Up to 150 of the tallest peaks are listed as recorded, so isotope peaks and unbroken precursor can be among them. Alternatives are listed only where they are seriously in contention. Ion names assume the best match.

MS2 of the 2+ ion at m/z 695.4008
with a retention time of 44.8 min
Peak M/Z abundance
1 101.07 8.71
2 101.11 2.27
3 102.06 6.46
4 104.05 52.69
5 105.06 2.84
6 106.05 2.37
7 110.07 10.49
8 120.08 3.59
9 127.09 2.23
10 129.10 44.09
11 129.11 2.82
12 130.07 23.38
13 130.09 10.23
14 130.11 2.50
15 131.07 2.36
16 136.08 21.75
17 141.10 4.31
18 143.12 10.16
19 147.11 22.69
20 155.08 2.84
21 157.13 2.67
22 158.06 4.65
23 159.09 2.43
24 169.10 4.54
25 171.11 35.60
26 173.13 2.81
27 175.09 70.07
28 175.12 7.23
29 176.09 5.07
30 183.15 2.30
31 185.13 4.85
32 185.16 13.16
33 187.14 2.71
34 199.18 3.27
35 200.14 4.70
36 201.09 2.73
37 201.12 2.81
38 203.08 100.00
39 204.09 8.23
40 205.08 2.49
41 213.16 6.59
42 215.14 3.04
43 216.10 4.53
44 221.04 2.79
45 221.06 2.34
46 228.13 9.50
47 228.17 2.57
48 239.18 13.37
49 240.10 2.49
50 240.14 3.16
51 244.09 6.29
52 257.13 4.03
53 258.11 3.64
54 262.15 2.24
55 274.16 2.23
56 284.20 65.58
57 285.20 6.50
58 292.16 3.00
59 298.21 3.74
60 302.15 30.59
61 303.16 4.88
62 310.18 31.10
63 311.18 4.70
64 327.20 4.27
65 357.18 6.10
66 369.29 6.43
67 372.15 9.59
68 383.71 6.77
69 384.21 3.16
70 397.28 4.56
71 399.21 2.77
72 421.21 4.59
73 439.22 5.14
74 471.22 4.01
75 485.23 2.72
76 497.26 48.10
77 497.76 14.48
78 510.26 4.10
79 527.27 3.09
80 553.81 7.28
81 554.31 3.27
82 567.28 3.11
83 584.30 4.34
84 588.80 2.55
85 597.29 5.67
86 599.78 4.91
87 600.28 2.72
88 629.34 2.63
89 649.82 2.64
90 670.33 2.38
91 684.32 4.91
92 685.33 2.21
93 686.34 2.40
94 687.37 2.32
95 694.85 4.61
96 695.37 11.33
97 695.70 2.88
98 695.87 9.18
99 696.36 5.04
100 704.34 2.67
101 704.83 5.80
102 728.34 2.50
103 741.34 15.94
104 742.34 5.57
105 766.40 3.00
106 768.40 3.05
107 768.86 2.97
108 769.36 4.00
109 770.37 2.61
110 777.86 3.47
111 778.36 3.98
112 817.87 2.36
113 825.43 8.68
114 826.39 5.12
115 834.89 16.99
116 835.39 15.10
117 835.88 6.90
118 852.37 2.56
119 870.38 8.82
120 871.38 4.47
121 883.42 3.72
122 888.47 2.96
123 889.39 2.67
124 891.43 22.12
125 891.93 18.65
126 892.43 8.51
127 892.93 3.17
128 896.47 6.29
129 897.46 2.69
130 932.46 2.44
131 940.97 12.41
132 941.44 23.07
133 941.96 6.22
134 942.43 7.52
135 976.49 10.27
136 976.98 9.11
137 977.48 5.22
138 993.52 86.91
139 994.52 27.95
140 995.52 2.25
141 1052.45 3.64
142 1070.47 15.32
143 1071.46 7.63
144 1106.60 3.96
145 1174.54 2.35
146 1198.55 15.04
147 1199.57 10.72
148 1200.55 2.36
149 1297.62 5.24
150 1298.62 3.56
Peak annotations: 175.12 -> y1, 262.15 -> y2, 399.21 -> y3, 527.27 -> y4, 825.43 -> y8, 896.47 -> y9, 993.52 -> y10, 497.26 -> y10^2+, 1106.60 -> y11, 553.81 -> y11^2+, 171.11 -> b2, 284.20 -> b3, 397.28 -> b4, 976.49 -> y10-NH3, 143.12 -> a2, 369.29 -> a4, 298.21 -> internal-ALL, 101.07 -> Q immonium, 110.07 -> H immonium, 129.11 -> R immonium, 285.20 -> b3 13C, 497.76 -> y10^2+ 13C, 554.31 -> y11^2+ 13C, 977.48 -> y10-NH3 13C, 994.52 -> y10 13C, 995.52 -> y10 13C2
Rank 1: VALLPAGGALQHSR (high)
Modified residues: none | Formula: C61H104N20O17 | Mass error: -1.3 ppm | Explained intensity: 28% | Backbone bonds with an ion: 9 of 13 | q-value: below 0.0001 | Source protein: Insulin receptor substrate 2 (IRS2, Q9Y4H2) | Stretches of unproven order: V1-A2, G7-L10
Likely interfering peptide: MAVLNEQVKEAEGSSAEYK, 3+, precursor 695.00. Ions: 147.11 -> y1, 203.08 -> b2, 302.15 -> b3, 310.18 -> y2, 439.22 -> y3, 510.26 -> y4, 597.29 -> y5, 684.32 -> y6, 741.34 -> y7, 870.38 -> y8, 1070.47 -> y10, 1297.62 -> y12

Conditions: Sampled organism(s): Homo sapiens. Enzyme: trypsin. Data were collected with HCD fragmentation on Q Exactive HF-X.